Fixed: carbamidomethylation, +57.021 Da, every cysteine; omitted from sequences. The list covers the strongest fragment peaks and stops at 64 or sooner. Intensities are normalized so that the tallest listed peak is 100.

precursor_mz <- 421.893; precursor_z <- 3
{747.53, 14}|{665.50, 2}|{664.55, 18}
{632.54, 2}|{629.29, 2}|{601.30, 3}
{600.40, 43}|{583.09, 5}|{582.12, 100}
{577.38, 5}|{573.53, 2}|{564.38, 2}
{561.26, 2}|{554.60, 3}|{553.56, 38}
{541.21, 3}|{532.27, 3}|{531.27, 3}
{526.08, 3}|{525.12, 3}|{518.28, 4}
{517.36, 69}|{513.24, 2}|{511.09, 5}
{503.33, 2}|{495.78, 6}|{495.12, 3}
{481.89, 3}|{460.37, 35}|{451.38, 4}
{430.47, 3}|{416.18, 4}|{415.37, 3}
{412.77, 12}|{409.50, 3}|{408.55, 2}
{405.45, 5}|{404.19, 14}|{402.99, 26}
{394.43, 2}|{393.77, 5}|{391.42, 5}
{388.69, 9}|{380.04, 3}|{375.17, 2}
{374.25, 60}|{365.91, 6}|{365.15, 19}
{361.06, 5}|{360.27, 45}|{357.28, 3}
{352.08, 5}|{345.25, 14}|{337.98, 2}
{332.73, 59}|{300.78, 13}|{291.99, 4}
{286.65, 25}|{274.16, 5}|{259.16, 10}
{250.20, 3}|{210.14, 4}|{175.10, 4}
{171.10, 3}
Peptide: SRWGLFGDAVR
Certainty: 0.99
Competing matches: nothing close
Modified residues: none; Monoisotopic mass: 1262.6520 Da; Explained intensity: 51%; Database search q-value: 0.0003; Species: Rhizobium leguminosarum; Observed mass: 1262.657 Da
Annotation: 175.10 -> y1 | 259.16 -> y5(2+) | 300.78 -> b5(2+) | 332.73 -> y6(2+) | 345.25 -> y3 | 365.15 -> b6-H2O(2+) | 374.25 -> b6(2+) | 402.99 -> b7(2+) | 460.37 -> y4 | 517.36 -> y5 | 518.28 -> y5 13C | 600.40 -> b5 | 601.30 -> b5 13C | 664.55 -> y6 | 665.50 -> y6 13C | 747.53 -> b6

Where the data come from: Sample conditions: material: root nodule bacteroids. Digestion: trypsin. Instrument and fragmentation method: LTQ Orbitrap, CID. The fragment scans are low resolution (about ±0.5 m/z).